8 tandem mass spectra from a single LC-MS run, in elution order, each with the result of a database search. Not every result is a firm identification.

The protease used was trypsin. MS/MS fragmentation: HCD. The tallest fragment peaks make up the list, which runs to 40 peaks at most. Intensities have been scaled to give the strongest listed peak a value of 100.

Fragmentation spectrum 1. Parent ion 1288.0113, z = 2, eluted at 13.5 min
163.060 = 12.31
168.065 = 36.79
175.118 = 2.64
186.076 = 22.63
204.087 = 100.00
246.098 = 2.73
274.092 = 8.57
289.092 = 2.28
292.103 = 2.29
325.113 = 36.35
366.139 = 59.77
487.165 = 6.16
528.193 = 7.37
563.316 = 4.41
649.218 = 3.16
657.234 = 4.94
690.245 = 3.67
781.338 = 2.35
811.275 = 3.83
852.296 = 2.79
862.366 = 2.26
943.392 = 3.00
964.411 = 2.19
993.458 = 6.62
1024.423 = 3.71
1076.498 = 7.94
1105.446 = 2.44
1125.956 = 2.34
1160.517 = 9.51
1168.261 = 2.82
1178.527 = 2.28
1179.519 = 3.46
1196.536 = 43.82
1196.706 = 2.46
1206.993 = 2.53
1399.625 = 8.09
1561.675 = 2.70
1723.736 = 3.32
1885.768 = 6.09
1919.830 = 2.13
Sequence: NNSDISSTR carrying about 1582 Da of N-glycan of unsettled composition, probability 90%
Matched peaks: 168.065 HexNAc-2H2O, 175.118 y1, 186.076 HexNAc-H2O, 204.087 HexNAc, 366.139 HexHexNAc, 528.193 Hex2HexNAc, 563.316 y5, 781.338 Y3^2, 862.366 Y4^2, 943.392 Y5^2, 993.458 Y0, 1196.536 Y1, 1399.625 Y2, 1561.675 Y3, 1723.736 Y4, 1885.768 Y5

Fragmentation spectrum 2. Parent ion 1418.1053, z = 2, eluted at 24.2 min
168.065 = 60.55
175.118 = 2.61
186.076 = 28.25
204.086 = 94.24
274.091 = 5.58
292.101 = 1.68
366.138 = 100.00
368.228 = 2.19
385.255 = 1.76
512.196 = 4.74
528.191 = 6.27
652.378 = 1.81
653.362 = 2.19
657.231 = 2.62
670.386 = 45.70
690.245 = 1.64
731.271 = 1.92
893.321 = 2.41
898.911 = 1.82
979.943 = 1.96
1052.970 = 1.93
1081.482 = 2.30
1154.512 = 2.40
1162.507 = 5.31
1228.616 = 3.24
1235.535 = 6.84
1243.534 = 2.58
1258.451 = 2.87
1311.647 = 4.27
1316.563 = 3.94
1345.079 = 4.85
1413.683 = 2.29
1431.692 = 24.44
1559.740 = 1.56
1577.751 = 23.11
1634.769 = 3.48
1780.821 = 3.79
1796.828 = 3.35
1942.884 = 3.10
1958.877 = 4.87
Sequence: ENISDPTSPLR plus an N-glycan near 1607 Da; its composition is open, probability 90%
Matched peaks: 168.065 HexNAc-2H2O, 175.118 y1, 186.076 HexNAc-H2O, 204.086 HexNAc, 366.138 HexHexNAc, 368.228 y3-NH3, 385.255 y3, 512.196 HexHexNAcFuc, 528.191 Hex2HexNAc, 652.378 y6-H2O, 653.362 y6-NH3, 670.386 y6, 898.911 Y3^2, 979.943 Y4^2, 1228.616 Y0, 1431.692 Y1, 1577.751 Y1+Fuc, 1634.769 Y2, 1780.821 Y2+Fuc, 1796.828 Y3, 1958.877 Y4

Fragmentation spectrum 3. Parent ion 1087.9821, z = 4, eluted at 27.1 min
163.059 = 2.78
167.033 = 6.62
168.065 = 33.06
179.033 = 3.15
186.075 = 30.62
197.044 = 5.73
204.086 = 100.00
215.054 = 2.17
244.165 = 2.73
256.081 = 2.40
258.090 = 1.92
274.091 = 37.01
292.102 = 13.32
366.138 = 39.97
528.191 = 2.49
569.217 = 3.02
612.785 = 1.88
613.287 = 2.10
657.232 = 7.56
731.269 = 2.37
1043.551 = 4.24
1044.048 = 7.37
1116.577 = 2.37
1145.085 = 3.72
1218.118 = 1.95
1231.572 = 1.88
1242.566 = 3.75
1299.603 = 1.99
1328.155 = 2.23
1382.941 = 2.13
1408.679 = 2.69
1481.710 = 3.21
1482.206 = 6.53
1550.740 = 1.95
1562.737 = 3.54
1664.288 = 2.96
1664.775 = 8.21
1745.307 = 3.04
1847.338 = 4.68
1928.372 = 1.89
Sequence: unknown

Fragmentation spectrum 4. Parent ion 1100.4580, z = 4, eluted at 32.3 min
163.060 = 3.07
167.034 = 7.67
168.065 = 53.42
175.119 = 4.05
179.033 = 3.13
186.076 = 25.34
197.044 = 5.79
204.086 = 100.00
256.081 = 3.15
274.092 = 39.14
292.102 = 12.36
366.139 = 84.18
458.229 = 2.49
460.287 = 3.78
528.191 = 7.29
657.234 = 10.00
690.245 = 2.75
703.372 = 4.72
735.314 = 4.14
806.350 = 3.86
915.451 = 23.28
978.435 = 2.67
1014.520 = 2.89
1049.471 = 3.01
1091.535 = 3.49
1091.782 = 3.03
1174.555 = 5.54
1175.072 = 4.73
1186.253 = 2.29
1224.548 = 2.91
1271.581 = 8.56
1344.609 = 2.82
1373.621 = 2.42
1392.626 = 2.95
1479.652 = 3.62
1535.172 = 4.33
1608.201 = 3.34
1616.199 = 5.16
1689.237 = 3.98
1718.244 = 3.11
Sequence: GLTFQQN(HexNAc4Hex5Fuc1NeuAc1)ASSMC(cam)VPDQDTAIR, probability 90%
Monoisotopic mass: 4397.8031 Da | Mass error: -0.1 ppm
Matched peaks: 168.065 HexNAc-2H2O, 175.119 y1, 186.076 HexNAc-H2O, 204.086 HexNAc, 274.092 NeuAc-H2O, 292.102 NeuAc, 366.139 HexHexNAc, 458.229 y8^2, 460.287 y4, 528.191 Hex2HexNAc, 657.234 HexHexNAcNeuAc, 703.372 y6, 915.451 y8, 1014.520 y9, 1174.555 y10, 1271.581 Y1^2, 1344.609 Y1+Fuc^2, 1392.626 y12, 1479.652 y13, 1535.172 Y4^2, 1616.199 Y5^2

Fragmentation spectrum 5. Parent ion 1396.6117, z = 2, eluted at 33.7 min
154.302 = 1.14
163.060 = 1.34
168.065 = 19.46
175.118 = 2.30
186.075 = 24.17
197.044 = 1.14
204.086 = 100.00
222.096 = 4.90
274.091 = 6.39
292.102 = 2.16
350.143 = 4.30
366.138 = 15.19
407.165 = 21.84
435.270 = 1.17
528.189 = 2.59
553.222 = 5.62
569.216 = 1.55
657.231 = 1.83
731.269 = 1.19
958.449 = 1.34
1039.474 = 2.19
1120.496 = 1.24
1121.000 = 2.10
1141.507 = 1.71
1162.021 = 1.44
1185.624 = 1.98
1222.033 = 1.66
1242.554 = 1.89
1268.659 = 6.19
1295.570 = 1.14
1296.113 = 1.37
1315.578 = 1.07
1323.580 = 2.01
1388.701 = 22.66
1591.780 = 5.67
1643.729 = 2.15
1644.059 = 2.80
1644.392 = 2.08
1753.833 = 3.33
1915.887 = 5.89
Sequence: SYNVTSVLFR with an N-glycan of about 1607 Da, composition not settled, probability 90%
Matched peaks: 168.065 HexNAc-2H2O, 175.118 y1, 186.075 HexNAc-H2O, 204.086 HexNAc, 366.138 HexHexNAc, 435.270 y3, 528.189 Hex2HexNAc, 958.449 Y4^2, 1039.474 Y5^2, 1185.624 Y0, 1388.701 Y1, 1591.780 Y2, 1753.833 Y3, 1915.887 Y4

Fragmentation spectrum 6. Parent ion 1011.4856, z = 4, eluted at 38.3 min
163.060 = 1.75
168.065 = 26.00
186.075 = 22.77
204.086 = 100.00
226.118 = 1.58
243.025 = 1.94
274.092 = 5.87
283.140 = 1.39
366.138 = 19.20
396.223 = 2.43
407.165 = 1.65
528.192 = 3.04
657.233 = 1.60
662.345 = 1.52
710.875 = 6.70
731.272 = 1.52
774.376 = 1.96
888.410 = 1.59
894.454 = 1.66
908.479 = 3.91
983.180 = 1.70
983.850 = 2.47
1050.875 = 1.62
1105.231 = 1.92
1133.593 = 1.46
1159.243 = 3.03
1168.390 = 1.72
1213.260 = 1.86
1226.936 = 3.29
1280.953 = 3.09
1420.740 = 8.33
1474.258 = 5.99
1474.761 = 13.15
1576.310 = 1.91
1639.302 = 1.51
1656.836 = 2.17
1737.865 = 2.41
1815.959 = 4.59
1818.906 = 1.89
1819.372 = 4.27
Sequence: unknown

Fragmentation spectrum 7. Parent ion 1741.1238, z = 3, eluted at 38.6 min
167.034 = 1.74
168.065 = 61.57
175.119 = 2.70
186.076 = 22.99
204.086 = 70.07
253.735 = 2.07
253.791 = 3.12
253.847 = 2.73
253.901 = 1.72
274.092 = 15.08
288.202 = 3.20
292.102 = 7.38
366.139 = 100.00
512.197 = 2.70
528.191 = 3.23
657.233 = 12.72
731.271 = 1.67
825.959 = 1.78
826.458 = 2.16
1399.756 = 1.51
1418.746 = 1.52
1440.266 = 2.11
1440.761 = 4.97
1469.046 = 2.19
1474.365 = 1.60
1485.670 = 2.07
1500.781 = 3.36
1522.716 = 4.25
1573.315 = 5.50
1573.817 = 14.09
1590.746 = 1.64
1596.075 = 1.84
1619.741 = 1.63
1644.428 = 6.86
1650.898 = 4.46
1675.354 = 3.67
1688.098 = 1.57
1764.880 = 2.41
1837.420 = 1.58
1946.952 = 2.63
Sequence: unassigned

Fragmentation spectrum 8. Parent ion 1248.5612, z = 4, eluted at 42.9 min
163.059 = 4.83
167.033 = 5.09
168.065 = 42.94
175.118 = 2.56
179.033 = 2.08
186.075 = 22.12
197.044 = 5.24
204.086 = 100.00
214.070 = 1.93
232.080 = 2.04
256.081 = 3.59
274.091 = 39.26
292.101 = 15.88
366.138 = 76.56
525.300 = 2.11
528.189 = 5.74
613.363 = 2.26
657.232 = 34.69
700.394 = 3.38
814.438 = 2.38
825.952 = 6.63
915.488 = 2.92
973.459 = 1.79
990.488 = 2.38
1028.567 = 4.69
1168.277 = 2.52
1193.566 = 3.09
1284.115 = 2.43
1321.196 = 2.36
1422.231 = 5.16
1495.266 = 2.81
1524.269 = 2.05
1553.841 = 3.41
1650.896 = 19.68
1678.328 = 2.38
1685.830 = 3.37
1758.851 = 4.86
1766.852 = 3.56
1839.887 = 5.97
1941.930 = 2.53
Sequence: SN(HexNAc4Hex5Fuc1NeuAc2)YTPITNVPPEVTVLTNSPVELR, probability 90%
Monoisotopic mass: 4990.2110 Da | Mass error: +0.9 ppm
Matched peaks: 168.065 HexNAc-2H2O, 175.118 y1, 186.075 HexNAc-H2O, 204.086 HexNAc, 274.091 NeuAc-H2O, 292.101 NeuAc, 366.138 HexHexNAc, 525.300 internal PITNV, 528.189 Hex2HexNAc, 613.363 y5, 657.232 HexHexNAcNeuAc, 700.394 y6, 814.438 y7, 825.952 y15^2, 915.488 y8, 973.459 b9-NH3, 990.488 b9, 1028.567 y9, 1422.231 Y1^2, 1495.266 Y1+Fuc^2, 1553.841 y14, 1650.896 y15, 1685.830 Y4^2, 1766.852 Y5^2